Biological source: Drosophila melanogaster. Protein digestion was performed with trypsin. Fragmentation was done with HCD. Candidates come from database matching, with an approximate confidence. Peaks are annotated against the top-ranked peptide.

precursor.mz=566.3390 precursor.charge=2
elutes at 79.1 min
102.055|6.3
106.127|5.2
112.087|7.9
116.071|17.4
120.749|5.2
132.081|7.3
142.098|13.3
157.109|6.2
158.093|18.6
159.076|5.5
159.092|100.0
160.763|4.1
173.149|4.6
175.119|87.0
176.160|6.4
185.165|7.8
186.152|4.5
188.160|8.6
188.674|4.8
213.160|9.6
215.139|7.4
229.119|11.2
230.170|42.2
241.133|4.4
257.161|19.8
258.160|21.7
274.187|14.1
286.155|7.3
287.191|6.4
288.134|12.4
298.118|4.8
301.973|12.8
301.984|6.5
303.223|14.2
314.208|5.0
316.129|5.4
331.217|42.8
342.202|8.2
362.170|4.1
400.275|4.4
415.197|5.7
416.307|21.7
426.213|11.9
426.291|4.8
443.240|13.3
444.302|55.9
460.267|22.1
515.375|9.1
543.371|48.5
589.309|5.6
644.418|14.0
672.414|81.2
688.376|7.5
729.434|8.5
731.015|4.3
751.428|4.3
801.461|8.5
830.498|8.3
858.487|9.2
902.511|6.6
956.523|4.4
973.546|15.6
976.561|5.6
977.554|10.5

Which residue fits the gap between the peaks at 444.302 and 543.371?
Subtraction gives 99.069, which matches the residue mass of valine (V) (99.068).

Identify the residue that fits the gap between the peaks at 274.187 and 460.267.
Peak-to-peak difference 186.080; matches tryptophan (W), residue mass 186.079.

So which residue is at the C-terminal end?
Residue: arginine (R).

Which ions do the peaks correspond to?
* 102.06 = E immonium
* 112.09 = R-NH3 immonium
* 157.11 = y1-H2O
* 158.09 = y1-NH3
* 159.09 = W immonium
* 175.12 = y1
* 185.17 = int IV-CO
* 213.16 = int IV
* 229.12 = int VE
* 230.17 = whole tag
* 257.16 = y2-NH3
* 274.19 = y2
* 286.16 = y4-H2O++
* 288.13 = int EW-CO
* 298.12 = int EW-H2O
* 303.22 = a1
* 316.13 = int EW
* 331.22 = b1
* 342.20 = int IVE
* 415.20 = int VEW
* 416.31 = a2
* 426.29 = b2-H2O
* 443.24 = y3-NH3
* 444.30 = b2
* 460.27 = y3
* 515.38 = a3
* 543.37 = b3
* 589.31 = y4
* 644.42 = a4
* 672.41 = b4
* 688.38 = y5
* 801.46 = y6
* 830.50 = a5
* 858.49 = b5

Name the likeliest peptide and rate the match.
[+229.1629]-TIVEWVR (0.99)

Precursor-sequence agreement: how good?
The expected m/z is 566.3398, making the error -1.4 ppm.

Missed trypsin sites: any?
Zero.

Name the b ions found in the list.
b1, b2, b3, b4 and b5.